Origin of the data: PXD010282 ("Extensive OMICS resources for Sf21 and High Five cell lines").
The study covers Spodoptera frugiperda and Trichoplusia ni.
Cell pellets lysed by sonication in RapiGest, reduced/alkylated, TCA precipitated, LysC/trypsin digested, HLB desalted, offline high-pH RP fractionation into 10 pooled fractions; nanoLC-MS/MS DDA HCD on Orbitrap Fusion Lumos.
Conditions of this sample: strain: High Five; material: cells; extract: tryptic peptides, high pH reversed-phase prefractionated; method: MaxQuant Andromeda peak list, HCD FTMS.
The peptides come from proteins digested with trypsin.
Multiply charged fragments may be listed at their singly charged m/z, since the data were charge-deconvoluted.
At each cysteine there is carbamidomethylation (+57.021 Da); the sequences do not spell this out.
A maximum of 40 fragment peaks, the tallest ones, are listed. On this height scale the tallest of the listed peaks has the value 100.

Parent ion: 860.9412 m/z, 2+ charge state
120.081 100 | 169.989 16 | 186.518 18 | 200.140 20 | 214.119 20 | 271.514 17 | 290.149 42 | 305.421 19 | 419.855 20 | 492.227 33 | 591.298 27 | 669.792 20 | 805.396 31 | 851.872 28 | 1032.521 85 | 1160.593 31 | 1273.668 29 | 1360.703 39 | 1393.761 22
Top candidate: AAFASLQNIDVVDETK
Match probability: 99%
Molecular formula: C75H121N19O27 | Calculated monoisotopic mass: 1719.8679 Da | Error: -0.0 ppm | Bond coverage: 8 of 15 | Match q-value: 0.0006 | Protein: FAST kinase domain-containing protein 4 (LOC113493386, A0A7E5VFX6) | Location: 61-76 | Taxon: Trichoplusia ni | Peptide ends: one end was not made by the enzyme
Fragment ions:
  120.081 F immonium
  1032.521 y(9)+
  290.149 b(3)+
  1360.703 y(12)+
  492.227 y(4)+
  1160.593 y(10)+
  805.396 y(7)+
  1273.668 y(11)+
  591.298 y(5)+